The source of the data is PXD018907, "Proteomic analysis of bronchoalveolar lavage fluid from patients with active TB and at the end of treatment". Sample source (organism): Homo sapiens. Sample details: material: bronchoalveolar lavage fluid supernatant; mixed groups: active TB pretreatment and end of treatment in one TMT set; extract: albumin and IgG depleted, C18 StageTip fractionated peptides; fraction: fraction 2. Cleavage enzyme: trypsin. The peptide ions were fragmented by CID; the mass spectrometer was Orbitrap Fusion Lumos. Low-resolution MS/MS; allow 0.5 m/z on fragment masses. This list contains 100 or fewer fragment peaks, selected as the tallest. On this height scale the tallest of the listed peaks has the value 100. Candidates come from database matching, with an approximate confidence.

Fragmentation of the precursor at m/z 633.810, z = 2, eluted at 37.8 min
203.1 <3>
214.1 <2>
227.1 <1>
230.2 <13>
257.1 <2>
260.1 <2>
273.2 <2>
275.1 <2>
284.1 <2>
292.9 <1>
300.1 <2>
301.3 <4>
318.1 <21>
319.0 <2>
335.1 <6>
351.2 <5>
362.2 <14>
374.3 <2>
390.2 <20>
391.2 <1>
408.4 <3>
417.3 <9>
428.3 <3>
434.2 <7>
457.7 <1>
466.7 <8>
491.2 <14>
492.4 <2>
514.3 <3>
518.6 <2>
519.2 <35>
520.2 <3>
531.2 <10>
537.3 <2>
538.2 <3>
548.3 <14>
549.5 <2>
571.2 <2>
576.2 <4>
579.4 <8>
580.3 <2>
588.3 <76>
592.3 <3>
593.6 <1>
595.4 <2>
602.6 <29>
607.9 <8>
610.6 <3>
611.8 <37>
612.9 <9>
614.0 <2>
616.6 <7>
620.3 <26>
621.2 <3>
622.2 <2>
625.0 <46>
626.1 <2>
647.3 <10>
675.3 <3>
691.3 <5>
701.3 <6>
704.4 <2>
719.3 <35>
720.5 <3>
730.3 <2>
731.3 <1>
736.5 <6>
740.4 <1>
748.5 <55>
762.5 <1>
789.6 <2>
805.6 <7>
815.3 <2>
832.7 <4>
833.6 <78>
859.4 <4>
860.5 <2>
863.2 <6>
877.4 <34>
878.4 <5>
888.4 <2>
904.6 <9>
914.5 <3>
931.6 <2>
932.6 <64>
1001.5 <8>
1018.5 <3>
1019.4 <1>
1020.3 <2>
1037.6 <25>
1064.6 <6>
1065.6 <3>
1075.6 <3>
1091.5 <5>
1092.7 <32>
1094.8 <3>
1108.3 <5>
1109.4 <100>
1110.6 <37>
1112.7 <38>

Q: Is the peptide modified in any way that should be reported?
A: Yep: a TMT 6/10/11-plex tag on the N-terminus, carbamidomethylation on C1 and carbamidomethylation on C7.

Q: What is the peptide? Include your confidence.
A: (tmt)-C(cam)ETVNVC(cam)R
ID confidence: 0.99

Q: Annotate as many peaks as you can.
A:
| m/z | ion |
|---|---|
| 335.1 | y2 |
| 434.2 | y3 |
| 548.3 | y4 |
| 647.3 | y5 |
| 748.5 | y6 |
| 877.4 | y7 |
| 390.2 | b1 |
| 519.2 | b2 |
| 620.3 | b3 |
| 719.3 | b4 |
| 833.6 | b5 |
| 318.1 | y2-NH3 |
| 417.3 | y3-NH3 |
| 531.2 | y4-NH3 |
| 859.4 | y7-H2O |
| 701.3 | b4-H2O |
| 815.3 | b5-H2O |
| 914.5 | b6-H2O |
| 362.2 | a1 |
| 491.2 | a2 |
| 592.3 | a3 |
| 625.0 | prec-H2O 2+ |
| 391.2 | b1 13C |
| 520.2 | b2 13C |
| 621.2 | b3 13C |
| 720.5 | b4 13C |
| 878.4 | y7 13C |

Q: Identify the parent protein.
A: Mucin-5AC (MUC5AC, P98088), residues 1671 to 1678.

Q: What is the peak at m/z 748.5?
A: m/z 748.5 is due to y6, that is, the last 6 residues (TVNVCR), charge 1+.

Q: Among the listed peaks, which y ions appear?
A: y2, y3, y4, y5, y6 and y7.

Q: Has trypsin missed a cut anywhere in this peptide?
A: Zero.